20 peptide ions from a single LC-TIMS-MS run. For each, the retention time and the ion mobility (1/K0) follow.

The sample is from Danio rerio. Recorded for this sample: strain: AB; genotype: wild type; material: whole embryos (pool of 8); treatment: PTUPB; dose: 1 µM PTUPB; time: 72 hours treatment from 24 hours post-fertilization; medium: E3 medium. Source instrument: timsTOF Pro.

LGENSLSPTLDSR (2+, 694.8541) RT 50.8 min; 1/K0 = 0.944
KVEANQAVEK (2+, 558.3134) RT 16.8 min; 1/K0 = 0.828
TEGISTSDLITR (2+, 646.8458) RT 51.4 min; 1/K0 = 0.903
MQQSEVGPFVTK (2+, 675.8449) RT 53.9 min; 1/K0 = 0.932
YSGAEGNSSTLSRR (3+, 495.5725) RT 19.6 min; 1/K0 = 0.753
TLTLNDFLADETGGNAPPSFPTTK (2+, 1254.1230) RT 66.8 min; 1/K0 = 1.287
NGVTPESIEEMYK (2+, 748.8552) RT 56.5 min; 1/K0 = 0.974
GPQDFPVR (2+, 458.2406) RT 27.6 min; 1/K0 = 0.770
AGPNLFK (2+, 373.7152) RT 29.7 min; 1/K0 = 0.674
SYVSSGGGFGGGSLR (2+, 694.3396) RT 51.8 min; 1/K0 = 0.934
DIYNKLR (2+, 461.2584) RT 59.7 min; 1/K0 = 0.800
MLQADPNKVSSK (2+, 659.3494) RT 22.3 min; 1/K0 = 0.927
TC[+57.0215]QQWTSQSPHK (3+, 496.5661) RT 20.6 min; 1/K0 = 0.749
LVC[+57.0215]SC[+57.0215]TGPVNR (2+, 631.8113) RT 23.2 min; 1/K0 = 0.899
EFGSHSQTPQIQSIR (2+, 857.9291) RT 62.7 min; 1/K0 = 1.071
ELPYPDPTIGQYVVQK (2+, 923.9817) RT 60.1 min; 1/K0 = 1.088
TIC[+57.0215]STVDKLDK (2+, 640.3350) RT 27.4 min; 1/K0 = 0.939
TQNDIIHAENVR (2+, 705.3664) RT 26.1 min; 1/K0 = 0.942
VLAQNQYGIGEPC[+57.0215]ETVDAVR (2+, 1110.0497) RT 54.1 min; 1/K0 = 1.184
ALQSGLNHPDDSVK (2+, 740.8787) RT 24.1 min; 1/K0 = 1.006